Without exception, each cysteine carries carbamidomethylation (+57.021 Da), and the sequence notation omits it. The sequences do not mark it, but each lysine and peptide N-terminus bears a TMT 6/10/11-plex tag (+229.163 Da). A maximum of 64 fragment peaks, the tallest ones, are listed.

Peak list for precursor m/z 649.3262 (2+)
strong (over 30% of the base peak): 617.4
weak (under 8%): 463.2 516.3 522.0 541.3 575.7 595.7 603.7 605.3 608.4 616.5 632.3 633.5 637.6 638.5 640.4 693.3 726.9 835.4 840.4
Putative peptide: LM[+15.9949]DVCATSR
Certainty: 0.60
Runners-up: none
Observed mass: 1296.638 Da
Ion assignments: 693.3 [y_6+], 605.3 [b_3+], 640.4 [precursor-H2O++]

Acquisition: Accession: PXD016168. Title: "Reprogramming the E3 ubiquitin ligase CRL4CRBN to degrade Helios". The specimen is from Homo sapiens. The sample: run type: fraction series; strain: Jurkat; material: cells; health: T-cell acute lymphoblastic leukemia cell line; time: 4 hours; tmt channels: vehicle (DMSO) x3, ALV1 1 µM, ALV2 1 µM; fraction: 3. Digestion enzyme: trypsin. Acquisition details: instrument Orbitrap Fusion Lumos, fragmentation CID. Low-resolution MS/MS; allow 0.5 m/z on fragment masses.